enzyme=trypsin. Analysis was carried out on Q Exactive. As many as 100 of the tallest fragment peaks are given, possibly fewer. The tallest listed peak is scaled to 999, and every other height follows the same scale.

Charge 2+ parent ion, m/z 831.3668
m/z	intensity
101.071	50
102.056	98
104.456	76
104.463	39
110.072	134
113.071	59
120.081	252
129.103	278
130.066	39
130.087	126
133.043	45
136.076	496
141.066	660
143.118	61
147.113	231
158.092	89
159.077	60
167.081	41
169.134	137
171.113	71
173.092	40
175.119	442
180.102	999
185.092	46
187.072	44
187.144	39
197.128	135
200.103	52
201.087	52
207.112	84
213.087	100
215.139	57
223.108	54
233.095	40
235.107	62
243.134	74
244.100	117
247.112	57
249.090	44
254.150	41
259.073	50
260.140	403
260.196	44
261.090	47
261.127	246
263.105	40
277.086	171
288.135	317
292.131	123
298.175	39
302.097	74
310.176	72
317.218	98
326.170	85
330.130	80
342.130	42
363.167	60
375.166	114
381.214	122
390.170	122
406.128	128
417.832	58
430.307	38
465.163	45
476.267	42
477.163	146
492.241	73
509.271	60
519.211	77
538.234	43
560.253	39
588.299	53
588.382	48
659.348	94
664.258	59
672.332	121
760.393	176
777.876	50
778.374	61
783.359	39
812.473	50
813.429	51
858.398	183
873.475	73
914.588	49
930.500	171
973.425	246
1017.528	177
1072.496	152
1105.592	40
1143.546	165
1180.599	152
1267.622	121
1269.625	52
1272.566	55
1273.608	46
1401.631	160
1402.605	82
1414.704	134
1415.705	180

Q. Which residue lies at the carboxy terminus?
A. Lysine (K).

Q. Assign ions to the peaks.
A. Imm-Q = 101.071, Imm-E = 102.056, y1-H2O = 129.103, y1-NH3 = 130.087, Imm-Y = 136.076, y1 = 147.113, b2-CH4SO = 197.128, b2 = 261.127, internal DGE = 302.097, y2 = 310.176, b3-CH4SO = 326.170, internal EEA = 330.130, internal YQA = 363.167, y3 = 381.214, b3 = 390.170, internal M[Oxidation]EE = 406.128, internal DGEY = 465.163, internal M[Oxidation]EEA = 477.163, y4-NH3 = 492.241, y4 = 509.271, b4 = 519.211, y5 = 672.332, y6-H2O = 783.359, y7 = 858.398, y8 = 973.425, y9 = 1072.496, y11 = 1272.566, y12 = 1401.631

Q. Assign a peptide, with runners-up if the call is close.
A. IM[Oxidation]EEAVDGEYQAYK, probability 90%

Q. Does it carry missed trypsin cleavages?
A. Zero missed sites.

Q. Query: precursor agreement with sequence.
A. Calculated m/z 831.3718 implies an error of -6.0 ppm.

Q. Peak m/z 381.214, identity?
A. m/z 381.214 is y3: the last 3 residues (AYK), charge 1+.

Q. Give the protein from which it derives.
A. Pyruvate dehydrogenase E1 component (aceE, A0ABR4RFW5), residues 324 to 337.